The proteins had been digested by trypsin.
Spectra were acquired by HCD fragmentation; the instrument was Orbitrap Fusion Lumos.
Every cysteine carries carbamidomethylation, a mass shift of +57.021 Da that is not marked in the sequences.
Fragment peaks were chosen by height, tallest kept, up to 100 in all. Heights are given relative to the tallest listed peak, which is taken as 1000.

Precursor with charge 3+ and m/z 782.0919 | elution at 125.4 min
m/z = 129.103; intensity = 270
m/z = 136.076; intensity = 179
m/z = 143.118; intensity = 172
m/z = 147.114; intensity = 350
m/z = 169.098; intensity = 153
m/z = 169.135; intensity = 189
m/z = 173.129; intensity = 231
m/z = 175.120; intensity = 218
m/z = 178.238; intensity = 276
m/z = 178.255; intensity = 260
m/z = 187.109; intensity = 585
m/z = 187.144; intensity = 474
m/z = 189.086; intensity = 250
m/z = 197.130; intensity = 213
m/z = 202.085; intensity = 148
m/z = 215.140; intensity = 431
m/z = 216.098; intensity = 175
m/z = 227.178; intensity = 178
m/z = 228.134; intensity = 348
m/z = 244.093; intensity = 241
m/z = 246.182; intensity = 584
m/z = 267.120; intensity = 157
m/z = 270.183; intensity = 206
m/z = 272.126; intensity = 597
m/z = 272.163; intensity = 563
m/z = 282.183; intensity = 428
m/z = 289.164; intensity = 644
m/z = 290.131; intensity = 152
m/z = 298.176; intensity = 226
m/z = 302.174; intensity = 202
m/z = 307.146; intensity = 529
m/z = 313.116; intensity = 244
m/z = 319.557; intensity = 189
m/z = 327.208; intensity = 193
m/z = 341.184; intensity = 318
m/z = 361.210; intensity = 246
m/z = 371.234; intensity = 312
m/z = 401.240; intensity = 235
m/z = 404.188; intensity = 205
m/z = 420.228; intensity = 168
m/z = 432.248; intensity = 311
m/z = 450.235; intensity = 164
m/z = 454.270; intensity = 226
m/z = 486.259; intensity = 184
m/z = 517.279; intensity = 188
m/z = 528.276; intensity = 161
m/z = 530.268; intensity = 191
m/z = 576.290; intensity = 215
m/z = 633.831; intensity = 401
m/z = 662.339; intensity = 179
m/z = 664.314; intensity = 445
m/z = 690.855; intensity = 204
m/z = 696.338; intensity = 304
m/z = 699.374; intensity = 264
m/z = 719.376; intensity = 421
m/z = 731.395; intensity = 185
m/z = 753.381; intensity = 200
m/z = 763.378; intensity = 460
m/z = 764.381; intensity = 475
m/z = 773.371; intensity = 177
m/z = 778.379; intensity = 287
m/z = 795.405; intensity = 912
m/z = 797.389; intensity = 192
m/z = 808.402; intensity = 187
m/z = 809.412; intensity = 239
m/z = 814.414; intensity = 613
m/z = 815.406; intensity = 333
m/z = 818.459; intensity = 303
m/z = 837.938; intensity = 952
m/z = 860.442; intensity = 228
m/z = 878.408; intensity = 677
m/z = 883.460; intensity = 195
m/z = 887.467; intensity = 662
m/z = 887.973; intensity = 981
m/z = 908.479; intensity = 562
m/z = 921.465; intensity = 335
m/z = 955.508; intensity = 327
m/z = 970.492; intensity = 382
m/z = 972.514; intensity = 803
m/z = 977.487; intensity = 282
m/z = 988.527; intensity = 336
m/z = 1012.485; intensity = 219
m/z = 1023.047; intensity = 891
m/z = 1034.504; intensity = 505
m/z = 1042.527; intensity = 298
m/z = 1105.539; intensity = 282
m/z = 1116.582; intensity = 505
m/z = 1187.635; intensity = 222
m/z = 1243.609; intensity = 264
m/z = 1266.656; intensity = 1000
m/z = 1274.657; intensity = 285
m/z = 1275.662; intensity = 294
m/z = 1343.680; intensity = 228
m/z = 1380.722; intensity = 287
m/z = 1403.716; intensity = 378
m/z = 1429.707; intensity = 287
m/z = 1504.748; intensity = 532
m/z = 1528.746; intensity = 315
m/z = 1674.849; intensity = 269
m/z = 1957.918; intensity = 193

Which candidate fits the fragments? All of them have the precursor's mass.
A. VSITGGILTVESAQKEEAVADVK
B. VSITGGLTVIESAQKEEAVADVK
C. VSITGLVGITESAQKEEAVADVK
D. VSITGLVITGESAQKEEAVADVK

Best fit: C

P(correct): 0.99
Explained peaks: y1 (147.114), y2 (246.182), y3 (361.210), y4 (432.248), y7 (731.395), y8 (860.442), y9 (988.527), y10 (1116.582), y11 (1187.635), y12 (1274.657), y13 (1403.716), y14 (1504.748), y15^2+ (809.412), y16 (1674.849), y16^2+ (837.938), y17^2+ (887.467), y19^2+ (972.514), y20^2+ (1023.047), b2 (187.109), b4 (401.240), y1-H2O (129.103), y9-NH3^2+ (486.259), b2-H2O (169.098), b3-H2O (282.183), int GLV (270.183), int ITG (272.163), int SIT (302.174), y17^2+ isotope (887.973), y12 isotope (1275.662)
Another precursor seems to contribute: APAGGIDNVLNESAGVDVM[+15.9949]LDNR (3+), giving y1 (175.120), y2 (289.164), y3 (404.188), y5 (664.314), b8 (696.338), y6 (763.378), b9 (795.405), y7 (878.408), y9 (1034.504), y10 (1105.539)